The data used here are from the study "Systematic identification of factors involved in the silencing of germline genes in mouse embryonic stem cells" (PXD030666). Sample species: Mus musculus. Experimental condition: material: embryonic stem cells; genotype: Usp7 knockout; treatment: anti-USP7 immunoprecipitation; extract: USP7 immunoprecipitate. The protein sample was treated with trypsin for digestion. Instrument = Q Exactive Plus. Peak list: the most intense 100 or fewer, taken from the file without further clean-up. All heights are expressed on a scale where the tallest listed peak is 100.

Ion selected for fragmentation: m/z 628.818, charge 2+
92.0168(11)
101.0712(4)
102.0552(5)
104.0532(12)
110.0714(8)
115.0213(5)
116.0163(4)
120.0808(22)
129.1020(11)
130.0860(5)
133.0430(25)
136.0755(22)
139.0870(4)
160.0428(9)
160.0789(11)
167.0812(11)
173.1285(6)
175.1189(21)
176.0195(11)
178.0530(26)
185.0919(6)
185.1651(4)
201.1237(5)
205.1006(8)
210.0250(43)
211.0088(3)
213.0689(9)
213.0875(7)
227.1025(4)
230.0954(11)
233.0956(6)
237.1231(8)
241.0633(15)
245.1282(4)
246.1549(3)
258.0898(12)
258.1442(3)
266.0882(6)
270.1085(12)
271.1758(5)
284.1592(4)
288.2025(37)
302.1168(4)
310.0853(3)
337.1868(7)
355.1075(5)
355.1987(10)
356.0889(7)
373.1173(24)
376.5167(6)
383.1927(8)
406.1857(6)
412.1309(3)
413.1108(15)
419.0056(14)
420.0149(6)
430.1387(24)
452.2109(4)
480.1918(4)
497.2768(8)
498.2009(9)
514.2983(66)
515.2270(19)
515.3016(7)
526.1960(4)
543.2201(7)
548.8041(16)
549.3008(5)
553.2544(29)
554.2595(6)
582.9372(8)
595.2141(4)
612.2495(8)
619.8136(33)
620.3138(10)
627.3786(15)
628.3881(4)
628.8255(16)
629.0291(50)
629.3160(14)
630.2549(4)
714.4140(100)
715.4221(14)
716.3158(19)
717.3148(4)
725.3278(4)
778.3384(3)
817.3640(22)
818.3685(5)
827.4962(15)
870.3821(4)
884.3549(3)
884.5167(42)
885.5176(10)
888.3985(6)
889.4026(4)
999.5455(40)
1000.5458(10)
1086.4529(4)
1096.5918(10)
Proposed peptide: C(cam)PDGISIPELR
Confidence: 99%
Mods: carbamidomethylation on C1 | Matched intensity: 51% | Bond coverage: 8 of 10 | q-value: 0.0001 | From protein: BTB/POZ domain-containing protein 10 (Btbd10, Q80X66) | Residues: 239-249 | Taxon: Mus musculus | Order taken from the database: S6-I7, P8-E9
Identified fragments: 175.1189 [y1] | 288.2025 [y2] | 514.2983 [y4] | 714.4140 [y6] | 827.4962 [y7] | 884.5167 [y8] | 999.5455 [y9] | 1096.5918 [y10] | 548.8041 [y10^2+] | 258.0898 [b2] | 373.1173 [b3] | 430.1387 [b4] | 543.2201 [b5] | 271.1758 [y2-NH3] | 355.1075 [b3-H2O] | 412.1309 [b4-H2O] | 612.2495 [b6-H2O] | 725.3278 [b7-H2O] | 133.0430 [a1] | 230.0954 [a2] | 515.2270 [a5] | 619.8136 [p-H2O^2+] | 173.1285 [int(IS-CO)] | 185.0919 [int(PD-CO)] | 201.1237 [int(IS)] | 213.0875 [int(PD)] | 227.1025 [int(PE)] | 258.1442 [int(GIS)] | 270.1085 [int(PDG)] | 383.1927 [int(PDGI)] | 102.0552 [immonium E] | 515.3016 [y4 13C] | 549.3008 [y10^2+ 13C] | 620.3138 [p-H2O^2+ 13C] | 715.4221 [y6 13C] | 885.5176 [y8 13C] | 1000.5458 [y9 13C]